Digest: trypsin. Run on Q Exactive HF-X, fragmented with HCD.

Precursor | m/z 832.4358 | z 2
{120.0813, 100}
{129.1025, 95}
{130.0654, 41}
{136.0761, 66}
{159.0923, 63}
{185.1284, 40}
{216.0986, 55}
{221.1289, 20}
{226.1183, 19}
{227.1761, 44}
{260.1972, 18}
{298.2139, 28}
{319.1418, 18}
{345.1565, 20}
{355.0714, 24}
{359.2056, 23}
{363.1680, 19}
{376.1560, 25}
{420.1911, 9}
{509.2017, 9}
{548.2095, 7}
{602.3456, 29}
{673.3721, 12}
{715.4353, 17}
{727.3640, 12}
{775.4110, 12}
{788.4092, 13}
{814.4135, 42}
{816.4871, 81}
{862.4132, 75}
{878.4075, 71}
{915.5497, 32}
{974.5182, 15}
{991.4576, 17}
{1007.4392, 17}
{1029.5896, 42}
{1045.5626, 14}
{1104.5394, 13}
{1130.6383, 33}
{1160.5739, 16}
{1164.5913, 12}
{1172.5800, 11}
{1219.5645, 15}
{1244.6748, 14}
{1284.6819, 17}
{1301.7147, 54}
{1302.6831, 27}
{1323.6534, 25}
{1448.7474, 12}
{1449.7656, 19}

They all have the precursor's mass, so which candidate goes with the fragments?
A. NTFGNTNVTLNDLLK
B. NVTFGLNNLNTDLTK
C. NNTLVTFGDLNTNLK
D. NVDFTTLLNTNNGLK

Final answer: A, NTFGNTNVTLNDLLK.

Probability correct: 99%
What each peak is:
- immonium F, 120.0813
- y1-H2O, 129.1025
- b2, 216.0986
- y2, 260.1972
- internal FGN, 319.1418
- b3-H2O, 345.1565
- b3, 363.1680
- b4, 420.1911
- y5, 602.3456
- y6, 715.4353
- y14^2+, 775.4110
- y7, 816.4871
- y8, 915.5497
- y9, 1029.5896
- y10, 1130.6383
- y11, 1244.6748
- y12-NH3, 1284.6819
- y12, 1301.7147
- y13, 1448.7474